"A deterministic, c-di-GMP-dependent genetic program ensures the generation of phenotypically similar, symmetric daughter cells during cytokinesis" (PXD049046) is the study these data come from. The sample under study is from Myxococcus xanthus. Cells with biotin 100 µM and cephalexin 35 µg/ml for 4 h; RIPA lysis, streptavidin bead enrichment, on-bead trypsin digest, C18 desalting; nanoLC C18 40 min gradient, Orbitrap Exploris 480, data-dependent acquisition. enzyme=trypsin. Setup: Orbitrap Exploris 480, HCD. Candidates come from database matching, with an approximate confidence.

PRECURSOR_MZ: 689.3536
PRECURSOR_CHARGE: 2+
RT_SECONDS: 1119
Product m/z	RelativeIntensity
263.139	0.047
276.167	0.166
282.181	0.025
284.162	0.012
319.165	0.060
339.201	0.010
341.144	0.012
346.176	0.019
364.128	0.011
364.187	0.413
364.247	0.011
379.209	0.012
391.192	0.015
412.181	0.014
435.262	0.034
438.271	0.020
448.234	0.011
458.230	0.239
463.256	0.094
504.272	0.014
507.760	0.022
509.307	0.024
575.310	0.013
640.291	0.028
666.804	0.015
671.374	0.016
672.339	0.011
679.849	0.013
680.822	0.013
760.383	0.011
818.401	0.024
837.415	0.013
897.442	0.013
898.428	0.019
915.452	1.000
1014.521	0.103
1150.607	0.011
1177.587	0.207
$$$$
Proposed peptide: TVYVPENAIDTR
P(correct): 99%
Next best: none found
Monoisotopic mass: 1376.6936 Da; Cleavages seen: 8 of 11; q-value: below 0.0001
Fragment ions: 276.167 -> y2; 391.192 -> y3; 504.272 -> y4; 575.310 -> y5; 818.401 -> y7; 915.452 -> y8; 458.230 -> y8++; 1014.521 -> y9; 507.760 -> y9++; 1177.587 -> y10; 364.187 -> b3; 463.256 -> b4; 897.442 -> y8-H2O; 898.428 -> y8-NH3; 346.176 -> b3-H2O; 435.262 -> a4; 263.139 -> int(VY); 341.144 -> int(PEN); 412.181 -> int(PENA); 640.291 -> int(PENAID)